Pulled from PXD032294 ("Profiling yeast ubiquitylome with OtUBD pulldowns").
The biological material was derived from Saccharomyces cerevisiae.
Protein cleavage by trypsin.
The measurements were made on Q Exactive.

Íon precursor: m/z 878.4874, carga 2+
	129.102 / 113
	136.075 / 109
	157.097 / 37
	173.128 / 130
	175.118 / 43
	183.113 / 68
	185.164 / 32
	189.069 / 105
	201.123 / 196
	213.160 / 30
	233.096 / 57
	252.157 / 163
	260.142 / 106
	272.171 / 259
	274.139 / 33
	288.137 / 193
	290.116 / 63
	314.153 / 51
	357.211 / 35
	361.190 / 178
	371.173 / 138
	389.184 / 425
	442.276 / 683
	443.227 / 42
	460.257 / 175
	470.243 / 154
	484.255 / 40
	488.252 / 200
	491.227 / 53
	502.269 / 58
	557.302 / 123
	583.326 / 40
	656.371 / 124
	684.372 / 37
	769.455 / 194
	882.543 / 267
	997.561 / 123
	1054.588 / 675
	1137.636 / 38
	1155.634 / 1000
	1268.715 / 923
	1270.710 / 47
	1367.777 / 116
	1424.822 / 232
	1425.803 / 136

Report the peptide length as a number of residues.
17 residues in total.

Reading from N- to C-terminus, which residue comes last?
That is arginine (R).

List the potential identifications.
VTMGVITGDILVDGIPR
ID confidence: high, 99%

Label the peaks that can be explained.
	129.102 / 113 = internal GV-CO
	136.075 / 109 = none
	157.097 / 37 = internal GV
	173.128 / 130 = a2
	175.118 / 43 = y1
	183.113 / 68 = b2-H2O
	185.164 / 32 = internal VI-CO
	189.069 / 105 = internal MG
	201.123 / 196 = b2
	213.160 / 30 = internal VI
	233.096 / 57 = internal TM
	252.157 / 163 = none
	260.142 / 106 = none
	272.171 / 259 = y2
	274.139 / 33 = none
	288.137 / 193 = internal MGV
	290.116 / 63 = internal TMG
	314.153 / 51 = b3-H2O
	357.211 / 35 = none
	361.190 / 178 = a4
	371.173 / 138 = b4-H2O
	389.184 / 425 = b4
	442.276 / 683 = y4
	443.227 / 42 = none
	460.257 / 175 = a5
	470.243 / 154 = b5-H2O
	484.255 / 40 = none
	488.252 / 200 = b5
	491.227 / 53 = none
	502.269 / 58 = none
	557.302 / 123 = y5
	583.326 / 40 = b6-H2O
	656.371 / 124 = y6
	684.372 / 37 = b7-H2O
	769.455 / 194 = y7
	882.543 / 267 = y8
	997.561 / 123 = y9
	1054.588 / 675 = y10
	1137.636 / 38 = none
	1155.634 / 1000 = y11
	1268.715 / 923 = y12
	1270.710 / 47 = none
	1367.777 / 116 = y13
	1424.822 / 232 = y14
	1425.803 / 136 = none

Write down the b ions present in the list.
b2, b4 and b5.

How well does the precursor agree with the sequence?
The calculated m/z comes out at 878.4873, for an error of +0.1 ppm.

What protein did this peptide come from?
Multidrug transporter (PDR5, A6ZNZ7), residues 922 to 938.